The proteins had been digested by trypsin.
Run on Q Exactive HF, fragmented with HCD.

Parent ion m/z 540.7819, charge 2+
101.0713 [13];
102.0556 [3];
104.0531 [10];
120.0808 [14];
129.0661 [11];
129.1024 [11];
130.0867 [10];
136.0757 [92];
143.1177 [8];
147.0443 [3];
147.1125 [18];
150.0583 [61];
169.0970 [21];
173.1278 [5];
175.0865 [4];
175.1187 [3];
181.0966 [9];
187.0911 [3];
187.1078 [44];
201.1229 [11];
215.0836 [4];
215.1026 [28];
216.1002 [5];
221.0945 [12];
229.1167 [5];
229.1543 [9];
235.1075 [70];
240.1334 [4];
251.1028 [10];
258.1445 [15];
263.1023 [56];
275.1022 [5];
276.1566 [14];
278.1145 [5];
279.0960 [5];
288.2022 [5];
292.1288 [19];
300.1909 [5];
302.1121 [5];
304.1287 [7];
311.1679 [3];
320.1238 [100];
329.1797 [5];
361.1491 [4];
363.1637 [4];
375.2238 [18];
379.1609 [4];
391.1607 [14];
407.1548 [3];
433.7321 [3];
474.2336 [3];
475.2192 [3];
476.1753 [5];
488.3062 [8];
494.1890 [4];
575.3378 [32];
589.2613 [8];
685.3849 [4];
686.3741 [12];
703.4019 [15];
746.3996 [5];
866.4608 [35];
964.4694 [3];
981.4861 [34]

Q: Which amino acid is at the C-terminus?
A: Lysine [K].

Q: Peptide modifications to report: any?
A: No, there is none to report.

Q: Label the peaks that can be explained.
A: 147.1125 [y1], 276.1566 [y2], 375.2238 [y3], 488.3062 [y4], 575.3378 [y5], 703.4019 [y6], 866.4608 [y7], 433.7321 [y7++], 981.4861 [y8], 215.1026 [b2], 129.1024 [y1-H2O], 130.0867 [y1-NH3], 258.1445 [y2-H2O], 685.3849 [y6-H2O], 686.3741 [y6-NH3], 964.4694 [y8-NH3], 187.1078 [a2], 300.1909 [internal SLV], 329.1797 [internal QSL], 361.1491 [internal YQS-H2O], 379.1609 [internal YQS], 407.1548 [internal DYQ], 494.1890 [internal DYQS], 101.0713 [Imm-Q], 102.0556 [Imm-E], 136.0757 [Imm-Y]

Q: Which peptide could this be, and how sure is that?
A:
- VDYQSLVEK (very strong)